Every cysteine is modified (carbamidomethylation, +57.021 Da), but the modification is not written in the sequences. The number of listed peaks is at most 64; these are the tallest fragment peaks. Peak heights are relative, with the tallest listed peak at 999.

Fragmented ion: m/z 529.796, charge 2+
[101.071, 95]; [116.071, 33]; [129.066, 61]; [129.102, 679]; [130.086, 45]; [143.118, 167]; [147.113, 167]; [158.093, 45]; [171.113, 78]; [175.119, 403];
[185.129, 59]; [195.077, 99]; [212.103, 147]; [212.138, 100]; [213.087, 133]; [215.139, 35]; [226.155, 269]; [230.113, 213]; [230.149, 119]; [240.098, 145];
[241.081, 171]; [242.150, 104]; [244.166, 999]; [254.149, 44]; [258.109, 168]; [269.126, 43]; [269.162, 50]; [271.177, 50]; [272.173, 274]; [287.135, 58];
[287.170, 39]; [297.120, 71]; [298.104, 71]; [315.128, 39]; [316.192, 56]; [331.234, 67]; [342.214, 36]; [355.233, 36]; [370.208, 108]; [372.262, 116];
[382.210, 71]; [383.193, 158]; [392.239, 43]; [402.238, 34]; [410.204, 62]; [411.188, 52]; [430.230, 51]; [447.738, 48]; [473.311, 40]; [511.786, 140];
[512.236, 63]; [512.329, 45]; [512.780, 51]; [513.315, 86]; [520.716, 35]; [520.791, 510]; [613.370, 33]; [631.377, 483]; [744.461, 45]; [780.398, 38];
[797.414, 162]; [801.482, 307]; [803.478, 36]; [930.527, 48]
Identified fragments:
101.07	a1
129.10	y1-H2O
130.09	y1-NH3
143.12	int(GL-CO)
147.11	y1
171.11	int(GL)
212.14	int(TK-H2O)
215.14	int(LT)
226.16	y2-H2O
230.11	a2
230.15	int(TK)
240.10	b2-H2O
241.08	b2-NH3
244.17	y2
258.11	b2
269.16	int(GTK-H2O)
287.14	a3
287.17	int(GTK)
297.12	b3-H2O
298.10	b3-NH3
315.13	b3
316.19	y6++
355.23	y3-NH3
372.26	y3
392.24	y8-H2O++
410.20	b4-H2O
411.19	b4-NH3
447.74	b9-H2O++
473.31	y4
512.24	b5-NH3
520.79	p-H2O++
613.37	y6-H2O
631.38	y6
744.46	y7
797.41	b8-H2O
801.48	y8
930.53	y9
ID: QEGLTGTKPK 99%
PTMs: none; Formula: C45H79N13O16; Bonds covered: 8 of 9; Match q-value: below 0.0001; Protein match: Flagellar associated protein (CHLRE_03g171900v5, A0A2K3DX53); Taxon: Chlamydomonas reinhardtii; Precursor neutral mass: 1057.577 Da; Residues the ladder does not order: T5-G6

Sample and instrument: The specimen is from Chlamydomonas reinhardtii. Digest: trypsin. For these measurements the instrument was Q Exactive HF and fragmentation was done by HCD.